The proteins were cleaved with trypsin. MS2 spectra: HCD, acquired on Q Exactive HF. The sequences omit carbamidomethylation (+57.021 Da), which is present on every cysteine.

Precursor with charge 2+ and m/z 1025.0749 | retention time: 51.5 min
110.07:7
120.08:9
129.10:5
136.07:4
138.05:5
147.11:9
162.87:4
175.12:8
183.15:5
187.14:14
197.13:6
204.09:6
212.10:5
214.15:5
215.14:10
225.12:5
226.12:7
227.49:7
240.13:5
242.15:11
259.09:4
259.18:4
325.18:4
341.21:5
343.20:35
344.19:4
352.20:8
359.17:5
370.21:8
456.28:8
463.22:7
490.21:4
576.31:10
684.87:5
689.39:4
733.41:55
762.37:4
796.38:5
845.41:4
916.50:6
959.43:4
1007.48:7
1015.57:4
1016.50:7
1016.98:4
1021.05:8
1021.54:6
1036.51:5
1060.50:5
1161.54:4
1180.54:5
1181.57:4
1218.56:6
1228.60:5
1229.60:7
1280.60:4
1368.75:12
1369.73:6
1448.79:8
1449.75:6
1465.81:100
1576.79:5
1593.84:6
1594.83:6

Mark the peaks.
- 175.12: y1
- 463.22: y4
- 576.31: y5
- 689.39: y6
- 1015.57: y9
- 1368.75: y12
- 684.87: y12++
- 1465.81: y13
- 733.41: y13++
- 215.14: b2
- 343.20: b3
- 456.28: b4
- 359.17: y3-NH3
- 1448.79: y13-NH3
- 197.13: b2-H2O
- 325.18: b3-H2O
- 187.14: a2
- 214.15: internal IQ-CO
- 226.12: internal QP
- 242.15: internal IQ
- 370.21: internal QLQ

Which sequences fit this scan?
TIQLQPPQQVNLILSSNR, probability 99%

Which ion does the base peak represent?
At m/z 1465.81: y13, corresponding to the last 13 residues (PPQQVNLILSSNR), charge 1+.

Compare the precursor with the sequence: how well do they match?
With a calculated m/z of 1025.0762, the error comes to -1.3 ppm.

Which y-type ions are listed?
y1, y4, y5, y6, y9, y12 and y13.